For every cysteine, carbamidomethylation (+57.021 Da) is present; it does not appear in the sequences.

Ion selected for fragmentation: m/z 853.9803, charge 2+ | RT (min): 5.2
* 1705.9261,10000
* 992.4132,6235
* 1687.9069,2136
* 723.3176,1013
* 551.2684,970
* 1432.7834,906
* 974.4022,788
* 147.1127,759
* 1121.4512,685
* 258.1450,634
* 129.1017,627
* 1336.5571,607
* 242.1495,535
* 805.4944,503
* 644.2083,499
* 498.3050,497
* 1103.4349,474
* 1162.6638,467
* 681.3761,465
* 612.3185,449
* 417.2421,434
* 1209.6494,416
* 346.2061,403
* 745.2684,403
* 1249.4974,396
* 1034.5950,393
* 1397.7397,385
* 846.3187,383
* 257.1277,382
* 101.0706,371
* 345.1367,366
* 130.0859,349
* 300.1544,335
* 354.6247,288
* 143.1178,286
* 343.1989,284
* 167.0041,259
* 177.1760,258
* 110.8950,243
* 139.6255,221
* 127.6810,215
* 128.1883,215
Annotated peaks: imm. Q = 101.0706 | y1-H2O = 129.1017 | y1-NH3 = 130.0859 | y1 = 147.1127 | y2-NH3 = 258.1450 | y3 = 346.2061 | y4 = 417.2421 | b4 = 498.3050 | b12++ = 681.3761 | b7 = 805.4944 | b9 = 1034.5950 | b10 = 1162.6638 | y11 = 1209.6494 | b13 = 1432.7834
First choice: VIERPPLTQQQAAQK
Chance of being right: 99%
Not ruled out: none
Molecular formula: C74H127N23O23; Theoretical neutral mass: 1705.9475 Da; Precursor mass error: -0.9 ppm; Matched intensity: 20%; Backbone bonds with an ion: 8 of 14; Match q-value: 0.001; Neutral mass: 1705.946 Da; Stretches of unproven order: V1-R4, P5-L7, T8-Q9

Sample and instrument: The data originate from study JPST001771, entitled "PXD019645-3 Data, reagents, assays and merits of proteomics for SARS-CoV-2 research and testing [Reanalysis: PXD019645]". Conditions of this sample: material: cells. The proteins were cleaved with trypsin. Source instrument: Orbitrap Fusion Lumos.